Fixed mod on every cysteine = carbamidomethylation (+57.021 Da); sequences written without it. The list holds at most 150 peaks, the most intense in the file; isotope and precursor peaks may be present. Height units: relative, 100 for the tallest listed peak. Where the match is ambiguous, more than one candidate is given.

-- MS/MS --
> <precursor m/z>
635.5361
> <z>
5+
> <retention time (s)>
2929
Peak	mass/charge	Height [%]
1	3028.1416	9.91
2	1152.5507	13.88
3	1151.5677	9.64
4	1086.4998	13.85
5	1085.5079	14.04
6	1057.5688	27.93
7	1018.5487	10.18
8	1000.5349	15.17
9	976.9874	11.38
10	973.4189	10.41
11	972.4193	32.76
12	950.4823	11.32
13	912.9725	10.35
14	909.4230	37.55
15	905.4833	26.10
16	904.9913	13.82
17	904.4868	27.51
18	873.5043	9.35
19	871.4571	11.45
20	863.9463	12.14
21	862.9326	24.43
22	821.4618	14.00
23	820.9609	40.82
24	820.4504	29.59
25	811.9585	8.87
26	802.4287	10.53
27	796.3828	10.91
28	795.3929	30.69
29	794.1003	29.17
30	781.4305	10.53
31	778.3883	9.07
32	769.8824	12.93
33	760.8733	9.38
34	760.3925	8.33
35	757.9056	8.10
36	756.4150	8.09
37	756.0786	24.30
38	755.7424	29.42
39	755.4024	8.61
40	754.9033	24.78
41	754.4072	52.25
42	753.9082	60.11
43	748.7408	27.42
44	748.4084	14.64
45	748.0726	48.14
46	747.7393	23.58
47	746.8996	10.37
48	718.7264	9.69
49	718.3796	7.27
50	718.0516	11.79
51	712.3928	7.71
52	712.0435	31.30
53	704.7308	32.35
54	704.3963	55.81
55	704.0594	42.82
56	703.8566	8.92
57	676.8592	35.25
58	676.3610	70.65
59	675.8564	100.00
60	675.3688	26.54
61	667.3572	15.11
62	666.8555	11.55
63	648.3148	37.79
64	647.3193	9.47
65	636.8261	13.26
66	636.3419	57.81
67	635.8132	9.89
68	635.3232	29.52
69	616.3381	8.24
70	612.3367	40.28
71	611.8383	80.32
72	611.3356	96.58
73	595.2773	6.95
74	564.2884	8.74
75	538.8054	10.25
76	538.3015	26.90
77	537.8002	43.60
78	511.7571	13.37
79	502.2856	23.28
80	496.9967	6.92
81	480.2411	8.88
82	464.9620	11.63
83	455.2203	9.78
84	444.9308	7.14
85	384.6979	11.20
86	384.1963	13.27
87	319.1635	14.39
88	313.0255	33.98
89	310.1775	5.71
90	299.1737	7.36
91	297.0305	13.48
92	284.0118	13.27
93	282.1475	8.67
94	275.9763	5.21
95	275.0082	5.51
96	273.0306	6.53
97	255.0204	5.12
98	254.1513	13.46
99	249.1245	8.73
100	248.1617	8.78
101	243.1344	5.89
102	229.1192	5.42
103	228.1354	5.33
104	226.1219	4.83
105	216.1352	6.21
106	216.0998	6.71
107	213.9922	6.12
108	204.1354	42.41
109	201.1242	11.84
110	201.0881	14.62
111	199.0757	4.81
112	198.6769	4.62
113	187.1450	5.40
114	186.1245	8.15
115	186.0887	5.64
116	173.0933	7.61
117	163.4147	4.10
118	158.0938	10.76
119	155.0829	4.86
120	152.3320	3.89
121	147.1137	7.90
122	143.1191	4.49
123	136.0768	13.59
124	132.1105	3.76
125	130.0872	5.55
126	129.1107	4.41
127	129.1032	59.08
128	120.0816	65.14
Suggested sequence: FTRNEFNLESKSTIGVEFATRSIQVDGK 99%
Mods: none
Elemental formula: C139H221N39O46
Intensity explained: 52%
Backbone bonds with an ion: 16 of 27
Measured neutral mass: 3172.644 Da
What each peak is: imm F at 120.0816 | y1-H2O at 129.1032 | y1-NH3 at 130.0872 | y1 at 147.1137 | int(AT-H2O) at 155.0829 | int(AT) at 173.0933 | y2-H2O at 186.1245 | int(SI) at 201.1242 | y2 at 204.1354 | int(SK) at 216.1352 | int(NL) at 228.1354 | int(VE) at 229.1192 | int(LE) at 243.1344 | b2 at 249.1245 | y3 at 319.1635 | b7++ at 455.2203 | y9++ at 502.2856 | b8++ at 511.7571 | y10++ at 537.8002 | y10++ M+1 at 538.3015 | y10++ M+2 at 538.8054 | y11++ at 611.3356 | y11++ M+1 at 611.8383 | y11++ M+2 at 612.3367 | b5 at 648.3148 | y12-H2O++ at 666.8555 | y12-NH3++ at 667.3572 | y12++ at 675.8564 | y12++ M+1 at 676.3610 | y12++ M+2 at 676.8592 | y20+++ at 718.0516 | y20+++ M+1 at 718.3796 | y14++ at 753.9082 | y14++ M+1 at 754.4072 | y14++ M+2 at 754.9033 | y14++ M+3 at 755.4024 | y21+++ at 755.7424 | y21+++ M+1 at 756.0786 | y21+++ M+2 at 756.4150 | b6 at 795.3929 | b15++ at 862.9326 | y17++ at 904.4868 | y17++ M+1 at 904.9913 | b7 at 909.4230 | b17++ at 976.9874 | y10-NH3 at 1057.5688 | b9 at 1151.5677

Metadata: In terms of species, the sample is from Homo sapiens. Digest: trypsin. Fragmentation technique: HCD.